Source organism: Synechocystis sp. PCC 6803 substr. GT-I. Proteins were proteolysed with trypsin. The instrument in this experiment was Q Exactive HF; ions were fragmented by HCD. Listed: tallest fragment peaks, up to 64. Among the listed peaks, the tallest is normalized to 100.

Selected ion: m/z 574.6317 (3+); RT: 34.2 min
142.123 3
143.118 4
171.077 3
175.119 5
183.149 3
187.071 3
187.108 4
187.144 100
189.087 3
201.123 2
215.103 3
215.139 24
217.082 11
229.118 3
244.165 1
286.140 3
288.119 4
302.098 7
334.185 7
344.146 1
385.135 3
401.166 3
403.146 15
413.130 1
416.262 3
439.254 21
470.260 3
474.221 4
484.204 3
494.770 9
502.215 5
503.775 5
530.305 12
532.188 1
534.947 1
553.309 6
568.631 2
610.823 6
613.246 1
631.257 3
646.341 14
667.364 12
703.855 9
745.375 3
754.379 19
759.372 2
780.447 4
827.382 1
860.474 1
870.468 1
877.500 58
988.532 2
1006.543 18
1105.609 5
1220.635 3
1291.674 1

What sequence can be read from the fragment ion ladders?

The precursor is at m/z 574.6317, its charge is 3+, and its neutral mass is 1720.873 Da.

y series, C-terminal end first, starting from the mass of water plus a proton (19.018):
y1 175.119: +156.101 = R
y3 416.262: +241.143 = a gap that may be L/I + Q (this step gives no order)
y4 530.305: +114.043 = N
y5 667.364: +137.059 = H
y6 780.447: +113.083 = L/I
y7 877.500: +97.053 = P
y8 1006.543: +129.043 = E
y9 1105.609: +99.066 = V
y10 1220.635: +115.026 = D
y11 1291.674: +71.039 = A
Subtract the last y ion from the whole peptide (MH+): 430.21 = an unresolved gap

Sequence with mass gaps: {430.21}ADVEPLHN{241.143}R. Read L as L or I.

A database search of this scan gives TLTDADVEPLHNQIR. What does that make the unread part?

430.21: TLTD, 430.206 by calculation
241.143: QI, 241.143 by calculation
Whole peptide: calculated 1720.874 Da, measured 1720.873.

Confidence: 0.99
Marked peaks:
- y1 +R, 175.119
- y3 +QI, 416.262
- y4 +N, 530.305
- y5 +H, 667.364
- y5++, 334.185
- y6 +L, 780.447
- y7 +P, 877.500
- y7++, 439.254
- y8 +E, 1006.543
- y8++, 503.775
- y9 +V, 1105.609
- y9++, 553.309
- y10 +D, 1220.635
- y10++, 610.823
- y11 +A, 1291.674
- y11++, 646.341
- y12++ +D, 703.855
- y13++ +T, 754.379
- b2 +TL, 215.139
- y7-NH3, 860.474
- y8-H2O, 988.532
- y8-H2O++, 494.770
- y13-H2O++, 745.375
- b8-H2O, 827.382
- a2, 187.144
- parent-H2O+++, 568.631
- int(DA), 187.071
- int(DV-CO), 187.108
- int(TD-CO), 189.087
- int(VE-CO), 201.123
- int(DV), 215.103
- int(TD), 217.082
- int(VE), 229.118
- int(ADV), 286.140
- int(TDA), 288.119
- int(DAD), 302.098
- int(DVE), 344.146
- int(DADV), 401.166
- int(TDAD), 403.146